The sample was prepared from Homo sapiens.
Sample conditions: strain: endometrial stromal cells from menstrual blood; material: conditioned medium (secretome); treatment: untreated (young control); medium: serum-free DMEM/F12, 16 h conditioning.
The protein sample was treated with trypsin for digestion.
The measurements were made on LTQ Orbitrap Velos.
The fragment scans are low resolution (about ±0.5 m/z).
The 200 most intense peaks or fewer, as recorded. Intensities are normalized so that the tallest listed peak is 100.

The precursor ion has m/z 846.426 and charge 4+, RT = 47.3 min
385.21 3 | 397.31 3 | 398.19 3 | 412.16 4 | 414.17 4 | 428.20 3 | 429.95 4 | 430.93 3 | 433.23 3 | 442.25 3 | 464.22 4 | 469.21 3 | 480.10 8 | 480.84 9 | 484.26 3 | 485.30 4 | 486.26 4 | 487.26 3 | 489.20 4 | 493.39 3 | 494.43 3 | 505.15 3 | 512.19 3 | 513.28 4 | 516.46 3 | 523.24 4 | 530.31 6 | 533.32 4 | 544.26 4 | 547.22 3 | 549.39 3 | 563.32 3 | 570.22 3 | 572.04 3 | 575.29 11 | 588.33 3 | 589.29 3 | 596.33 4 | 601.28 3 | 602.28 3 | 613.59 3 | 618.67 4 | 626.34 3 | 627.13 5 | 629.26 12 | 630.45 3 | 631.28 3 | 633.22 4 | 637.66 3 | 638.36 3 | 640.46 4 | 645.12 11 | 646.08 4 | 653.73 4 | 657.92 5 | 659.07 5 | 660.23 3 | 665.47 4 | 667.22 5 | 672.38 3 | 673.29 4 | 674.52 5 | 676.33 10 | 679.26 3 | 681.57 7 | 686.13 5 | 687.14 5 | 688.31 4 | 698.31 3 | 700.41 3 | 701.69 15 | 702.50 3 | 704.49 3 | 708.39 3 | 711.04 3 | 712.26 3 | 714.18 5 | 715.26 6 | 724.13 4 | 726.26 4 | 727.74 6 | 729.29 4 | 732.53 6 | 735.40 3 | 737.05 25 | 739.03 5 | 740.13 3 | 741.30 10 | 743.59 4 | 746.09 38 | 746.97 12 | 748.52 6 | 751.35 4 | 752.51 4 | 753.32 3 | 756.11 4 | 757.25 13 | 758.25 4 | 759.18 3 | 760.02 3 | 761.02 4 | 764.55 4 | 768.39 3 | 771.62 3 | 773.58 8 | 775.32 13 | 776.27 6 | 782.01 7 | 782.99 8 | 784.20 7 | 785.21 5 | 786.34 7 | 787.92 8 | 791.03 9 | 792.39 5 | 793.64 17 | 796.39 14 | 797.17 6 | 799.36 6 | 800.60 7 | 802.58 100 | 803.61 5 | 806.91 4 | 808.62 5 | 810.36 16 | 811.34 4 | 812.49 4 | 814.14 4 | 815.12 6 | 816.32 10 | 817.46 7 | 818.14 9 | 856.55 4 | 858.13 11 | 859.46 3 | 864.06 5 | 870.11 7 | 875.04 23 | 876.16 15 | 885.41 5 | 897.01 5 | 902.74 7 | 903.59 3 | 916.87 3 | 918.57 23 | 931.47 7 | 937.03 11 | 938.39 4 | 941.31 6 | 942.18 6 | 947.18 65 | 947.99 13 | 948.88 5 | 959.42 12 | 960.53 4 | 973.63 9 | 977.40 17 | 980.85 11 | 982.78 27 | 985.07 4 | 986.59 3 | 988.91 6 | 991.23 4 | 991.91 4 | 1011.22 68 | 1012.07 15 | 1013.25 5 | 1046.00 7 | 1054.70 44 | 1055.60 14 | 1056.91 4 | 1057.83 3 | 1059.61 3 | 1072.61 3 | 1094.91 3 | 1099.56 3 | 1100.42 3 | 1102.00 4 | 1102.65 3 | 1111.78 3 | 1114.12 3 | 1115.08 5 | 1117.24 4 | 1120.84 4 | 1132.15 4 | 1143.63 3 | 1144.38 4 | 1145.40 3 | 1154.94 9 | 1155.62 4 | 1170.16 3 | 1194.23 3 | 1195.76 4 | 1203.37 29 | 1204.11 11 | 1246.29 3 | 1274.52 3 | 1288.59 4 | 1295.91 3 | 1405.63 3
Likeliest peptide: C(+57.02)EEGVTVTTPSLSGAGSYLALPALTNTHHELR as its M+1 isotope 0.90
Molecular formula: C145H233N41O50S | Theoretical neutral mass: 3380.6671 Da | Matched intensity: 38%
Explained peaks: y6 at 792.39 | y11++ at 645.12 | y12++ at 701.69 | y13++ at 737.05 | y14++ at 793.64 | y15++ at 875.04 | y16++ at 918.57 | y17++ at 947.18 | y19++ at 1011.22 | y20++ at 1054.70 | y21+++ at 741.30 | y22++ at 1154.94 | y23++ at 1203.37 | y23+++ at 802.58 | b5 at 575.29 | b6 at 676.33 | b7 at 775.32 | b9 at 977.40 | y18-H2O++ at 973.63 | b7-H2O at 757.25 | b9-H2O at 959.42 | b7-H2O isotope at 758.25 | b7 isotope at 776.27 | b9-H2O isotope at 960.53